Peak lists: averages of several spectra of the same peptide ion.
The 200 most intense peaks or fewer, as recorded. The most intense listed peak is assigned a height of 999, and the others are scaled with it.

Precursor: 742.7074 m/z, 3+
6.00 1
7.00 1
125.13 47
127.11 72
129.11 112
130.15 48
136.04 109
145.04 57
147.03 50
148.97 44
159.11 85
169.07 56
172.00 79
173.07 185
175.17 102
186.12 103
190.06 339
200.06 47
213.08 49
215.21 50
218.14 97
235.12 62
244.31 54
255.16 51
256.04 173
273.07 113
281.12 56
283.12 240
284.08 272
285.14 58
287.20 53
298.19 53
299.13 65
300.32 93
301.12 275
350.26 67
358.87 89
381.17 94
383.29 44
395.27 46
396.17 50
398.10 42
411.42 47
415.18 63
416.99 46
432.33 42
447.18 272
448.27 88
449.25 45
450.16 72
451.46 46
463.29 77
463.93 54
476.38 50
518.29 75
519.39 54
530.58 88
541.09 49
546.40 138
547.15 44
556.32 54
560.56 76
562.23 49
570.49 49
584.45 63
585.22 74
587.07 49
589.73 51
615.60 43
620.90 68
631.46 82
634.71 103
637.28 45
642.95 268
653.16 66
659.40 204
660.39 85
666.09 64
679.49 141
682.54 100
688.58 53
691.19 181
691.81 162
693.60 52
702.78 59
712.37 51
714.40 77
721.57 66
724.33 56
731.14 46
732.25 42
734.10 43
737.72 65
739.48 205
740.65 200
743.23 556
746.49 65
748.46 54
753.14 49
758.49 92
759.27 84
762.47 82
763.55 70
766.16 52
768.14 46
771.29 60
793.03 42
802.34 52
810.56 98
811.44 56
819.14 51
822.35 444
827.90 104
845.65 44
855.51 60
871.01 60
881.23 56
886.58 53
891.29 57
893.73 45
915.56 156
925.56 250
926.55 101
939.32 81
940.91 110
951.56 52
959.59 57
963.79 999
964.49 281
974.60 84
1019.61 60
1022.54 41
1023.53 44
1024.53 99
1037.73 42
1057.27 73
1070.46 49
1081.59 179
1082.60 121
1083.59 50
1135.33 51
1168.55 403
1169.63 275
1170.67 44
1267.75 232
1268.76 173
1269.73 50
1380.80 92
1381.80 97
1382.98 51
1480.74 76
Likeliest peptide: N(+0.98)GQPWYVLVSGVYASKEEAK (prob. 99%)
Elemental formula: C102H152N24O32; Matched intensity: 38%; Bonds covered: 15 of 19; Protein: Cell division protein DamX (damX, P11557); Residues: 381-400
Peak annotations: 963.79: y17++ | 822.35: y15++ | 1168.55: y11 | 301.12: b3 | 1169.63: y11 M+1 | 284.08: b3-NH3 | 925.56: y8 | 283.12: b3-H2O | 1267.75: y12 | 173.07: b2 | 691.19: y13++ or y6 | 1081.59: y10 | 1268.76: y12 M+1 | 1082.60: y10 M+1 | 273.07: a3 | 129.11: y1-H2O | 940.91: b17++ | 136.04: imm Y | 634.71: y12++ | 926.55: y8 M+1 | 1024.53: y9 | 1381.80: y13 M+1 | 218.14: y2 | 381.17: b4-NH3 | 1380.80: y13 | 159.11: imm W | 762.47: y7 | 145.04: a2 | 959.59: b8 | 147.03: y1 | 476.38: y4 | 398.10: b4

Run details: In terms of species, the sample is from Escherichia coli. The fragmentation method was HCD. Fragment m/z values are accurate only to about 0.5.